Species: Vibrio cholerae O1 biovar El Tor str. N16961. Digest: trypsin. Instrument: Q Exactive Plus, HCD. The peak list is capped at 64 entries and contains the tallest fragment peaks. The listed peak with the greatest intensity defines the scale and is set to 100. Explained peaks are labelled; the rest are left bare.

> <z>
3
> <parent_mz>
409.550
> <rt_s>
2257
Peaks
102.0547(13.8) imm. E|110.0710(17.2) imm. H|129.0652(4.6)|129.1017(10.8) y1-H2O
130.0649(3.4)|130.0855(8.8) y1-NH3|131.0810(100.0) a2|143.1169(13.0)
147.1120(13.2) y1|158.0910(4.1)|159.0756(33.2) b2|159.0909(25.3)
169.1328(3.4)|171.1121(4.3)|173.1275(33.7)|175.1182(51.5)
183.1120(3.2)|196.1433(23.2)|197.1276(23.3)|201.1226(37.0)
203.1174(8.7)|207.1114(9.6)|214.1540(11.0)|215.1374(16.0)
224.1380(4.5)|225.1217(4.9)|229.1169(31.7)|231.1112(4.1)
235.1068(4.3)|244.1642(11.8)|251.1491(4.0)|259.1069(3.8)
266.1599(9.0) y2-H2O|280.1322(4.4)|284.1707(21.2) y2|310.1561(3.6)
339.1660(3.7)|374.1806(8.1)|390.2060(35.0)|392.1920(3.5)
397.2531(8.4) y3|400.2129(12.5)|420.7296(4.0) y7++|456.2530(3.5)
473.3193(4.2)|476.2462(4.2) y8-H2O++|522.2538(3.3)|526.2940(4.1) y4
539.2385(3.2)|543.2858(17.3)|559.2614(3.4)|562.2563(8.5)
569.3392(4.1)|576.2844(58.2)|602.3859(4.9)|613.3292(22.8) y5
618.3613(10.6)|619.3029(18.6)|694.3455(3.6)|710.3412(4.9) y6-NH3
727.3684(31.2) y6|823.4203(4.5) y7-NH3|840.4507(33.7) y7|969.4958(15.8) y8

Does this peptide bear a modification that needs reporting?
No, none to report.

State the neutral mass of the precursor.
Taking the proton mass 1.00728 off the m/z and then multiplying by 3 gives 1225.628 Da.

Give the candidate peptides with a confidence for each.
SAVELNSELHK (confident, 99%)

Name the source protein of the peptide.
2,3,4,5-tetrahydropyridine-2,6-dicarboxylate N-succinyltransferase (dapD, Q9KPN7), residues 331 to 341.

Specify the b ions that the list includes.
b2.

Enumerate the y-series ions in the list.
y1, y2, y3, y4, y5, y6, y7 and y8.

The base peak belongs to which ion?
The m/z 131.0810 peak is a2, meaning the first 2 residues (SA), charge 1+, minus CO.